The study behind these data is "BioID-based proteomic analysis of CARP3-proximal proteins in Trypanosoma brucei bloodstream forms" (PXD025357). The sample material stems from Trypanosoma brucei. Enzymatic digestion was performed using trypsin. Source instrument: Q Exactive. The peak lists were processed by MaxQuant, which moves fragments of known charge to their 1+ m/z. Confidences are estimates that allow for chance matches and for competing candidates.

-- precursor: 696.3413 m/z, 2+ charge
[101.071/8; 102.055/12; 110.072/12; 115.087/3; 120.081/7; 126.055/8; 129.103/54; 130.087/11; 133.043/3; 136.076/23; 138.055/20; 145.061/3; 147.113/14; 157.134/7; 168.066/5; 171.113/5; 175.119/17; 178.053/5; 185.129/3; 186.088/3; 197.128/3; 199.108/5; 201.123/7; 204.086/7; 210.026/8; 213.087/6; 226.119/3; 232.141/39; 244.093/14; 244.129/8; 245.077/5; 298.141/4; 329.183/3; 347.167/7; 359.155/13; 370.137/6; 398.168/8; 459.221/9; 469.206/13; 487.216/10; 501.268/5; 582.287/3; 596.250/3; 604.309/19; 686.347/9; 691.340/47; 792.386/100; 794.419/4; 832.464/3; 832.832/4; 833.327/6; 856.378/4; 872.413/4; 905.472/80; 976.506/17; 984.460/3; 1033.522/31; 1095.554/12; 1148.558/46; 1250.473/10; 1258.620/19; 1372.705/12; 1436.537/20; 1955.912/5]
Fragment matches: y1 (175.119), y2 (232.141), y3 (347.167), y6 (604.309), y7 (691.340), y8 (792.386), y9 (905.472), y10 (976.506), y11 (1033.522), y12 (1148.558), b2 (145.061), b3 (244.129), b4 (359.155), b6 (487.216), b3-H2O (226.119), b5-H2O (398.168), b6-H2O (469.206), b7-H2O (582.287), a6 (459.221), AL-CO internal (157.134), AL internal (185.129), TV internal (201.123), DGA internal (244.093)
Match: SGVDGALTSGTVDGR
Conf.: almost certain, 99%
Close rivals: -
Share of listed intensity explained: 58% | Protein: Uncharacterized protein (Tb09.211.1270, Q38E28) | Position in protein: 50-64